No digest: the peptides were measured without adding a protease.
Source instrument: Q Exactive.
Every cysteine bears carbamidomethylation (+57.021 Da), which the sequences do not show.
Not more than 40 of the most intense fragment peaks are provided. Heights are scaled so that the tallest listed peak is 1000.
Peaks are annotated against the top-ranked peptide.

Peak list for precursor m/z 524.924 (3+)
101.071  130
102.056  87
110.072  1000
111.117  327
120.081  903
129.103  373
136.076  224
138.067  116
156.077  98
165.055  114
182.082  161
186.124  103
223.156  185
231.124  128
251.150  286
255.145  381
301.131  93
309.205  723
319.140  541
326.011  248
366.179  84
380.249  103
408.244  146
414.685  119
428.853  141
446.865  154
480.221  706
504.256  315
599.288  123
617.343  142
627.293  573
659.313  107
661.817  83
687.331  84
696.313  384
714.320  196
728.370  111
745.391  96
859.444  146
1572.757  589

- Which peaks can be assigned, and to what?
  101.07: imm(Q)
110.07: imm(H)
120.08: imm(F)
136.08: imm(Y)
182.08: y1
186.12: int GK
223.16: a2
251.15: b2
301.13: y2-H2O
319.14: y2
366.18: b3
414.69: b7(2+)
480.22: b4
504.26: y4
617.34: y5
627.29: b5
661.82: y11(2+)
687.33: b12-H2O(2+)
696.31: b6-H2O
714.32: b6
728.37: y6-NH3
745.39: y6
859.44: y7
1572.76: prec

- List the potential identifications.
  HLDNFSNQIGKHY [confident]

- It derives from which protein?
  Coagulation factor V (F5, P12259), residues 379 to 391.

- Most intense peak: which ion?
  The ion imm(H) gives the peak at m/z 110.072; it corresponds to the immonium ion of histidine.

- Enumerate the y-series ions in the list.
  y1, y2, y4, y5, y6, y7 and y11.

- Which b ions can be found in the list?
  b2, b3, b4, b5, b6 and b7.